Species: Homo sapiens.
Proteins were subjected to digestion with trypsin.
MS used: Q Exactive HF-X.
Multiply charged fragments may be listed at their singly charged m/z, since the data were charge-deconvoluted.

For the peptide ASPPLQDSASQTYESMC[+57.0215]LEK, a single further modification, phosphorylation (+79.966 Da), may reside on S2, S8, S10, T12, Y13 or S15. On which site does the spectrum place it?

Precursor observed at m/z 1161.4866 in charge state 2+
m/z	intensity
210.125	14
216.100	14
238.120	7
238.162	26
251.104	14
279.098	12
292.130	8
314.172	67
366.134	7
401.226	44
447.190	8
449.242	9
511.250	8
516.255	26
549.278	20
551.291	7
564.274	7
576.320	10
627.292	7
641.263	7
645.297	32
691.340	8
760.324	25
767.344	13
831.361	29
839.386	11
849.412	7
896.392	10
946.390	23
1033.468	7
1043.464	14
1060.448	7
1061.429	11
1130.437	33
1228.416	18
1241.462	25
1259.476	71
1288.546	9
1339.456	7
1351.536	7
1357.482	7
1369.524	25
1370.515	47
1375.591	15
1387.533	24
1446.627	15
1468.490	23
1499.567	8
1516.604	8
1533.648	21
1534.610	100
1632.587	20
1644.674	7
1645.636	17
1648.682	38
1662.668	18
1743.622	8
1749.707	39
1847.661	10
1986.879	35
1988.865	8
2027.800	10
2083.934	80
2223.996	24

On the basis of y14 at 1648.682, y17 at 1986.879 and y18 at 2083.934, the site that fits is S2, not S8. ion(s): y14 at 1648.682, y17 at 1986.879 and y18 at 2083.934 | fits: S2 | does not fit: S10. The modification must be on S2, not on T12, to fit y14 at 1648.682, y17 at 1986.879 and y18 at 2083.934. The site is S2: AS[+79.9663]PPLQDSASQTYESMC[+57.0215]LEK.

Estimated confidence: secure, 98%
Labelled peaks: 549.28 [y4], 767.34 [y6], 896.39 [y7], 1288.55 [y10], 1375.59 [y11], 1446.63 [y12], 1533.65 [y13], 1648.68 [y14], 1986.88 [y17], 2083.93 [y18], 1033.47 [y18-H2O++], 238.12 [b3-H3PO4], 576.32 [b6-H3PO4], 691.34 [b7-H3PO4], 849.41 [b9-H3PO4]